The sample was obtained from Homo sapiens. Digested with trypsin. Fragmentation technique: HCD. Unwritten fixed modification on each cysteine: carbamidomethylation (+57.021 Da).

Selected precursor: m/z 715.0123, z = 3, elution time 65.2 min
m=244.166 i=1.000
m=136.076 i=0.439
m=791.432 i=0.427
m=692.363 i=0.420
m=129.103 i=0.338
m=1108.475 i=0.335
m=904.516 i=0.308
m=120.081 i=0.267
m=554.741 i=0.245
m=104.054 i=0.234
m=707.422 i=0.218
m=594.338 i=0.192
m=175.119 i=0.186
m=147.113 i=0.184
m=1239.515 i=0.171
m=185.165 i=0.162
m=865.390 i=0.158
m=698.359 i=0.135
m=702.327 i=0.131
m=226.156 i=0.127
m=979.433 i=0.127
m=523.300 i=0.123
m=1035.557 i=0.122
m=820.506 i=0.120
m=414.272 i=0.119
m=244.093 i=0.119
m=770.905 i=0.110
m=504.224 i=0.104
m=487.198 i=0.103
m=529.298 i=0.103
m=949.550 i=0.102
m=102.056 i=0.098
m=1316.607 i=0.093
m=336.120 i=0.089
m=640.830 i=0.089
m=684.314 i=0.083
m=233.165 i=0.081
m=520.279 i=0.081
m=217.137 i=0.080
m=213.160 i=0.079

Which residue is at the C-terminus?
Residue: lysine (K).

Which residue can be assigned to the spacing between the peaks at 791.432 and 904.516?
The interval measures 113.084 and matches leucine or isoleucine (L/I), residue mass 113.084.

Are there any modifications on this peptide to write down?
No modification to report.

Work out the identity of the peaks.
147.113	y1
244.166	y2
414.272	y4
529.298	y5
692.363	y6
791.432	y7
904.516	y8
1035.557	y9
504.224	b4
702.327	b6
865.390	b7
979.433	b8
1108.475	b9
554.741	b9^2
1239.515	b10
129.103	y1-H2O
226.156	y2-H2O
487.198	b4-NH3
684.314	b6-H2O
185.165	LV-CO internal
213.160	LV internal
244.093	NE internal
336.120	YDG internal
102.056	immonium E
104.054	immonium M
136.076	immonium Y

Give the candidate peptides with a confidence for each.
KTCNPTYNEMLVYDGIPK (99%)

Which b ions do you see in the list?
b4, b6, b7, b8, b9 and b10.

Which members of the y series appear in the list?
y1, y2, y4, y5, y6, y7, y8 and y9.

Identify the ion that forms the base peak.
The ion at m/z 244.166 is y2, corresponding to the last 2 residues (PK), charge 1+.

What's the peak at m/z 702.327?
The ion observed at m/z 702.327 is b6. It represents the first 6 residues (KTCNPT), charge 1+.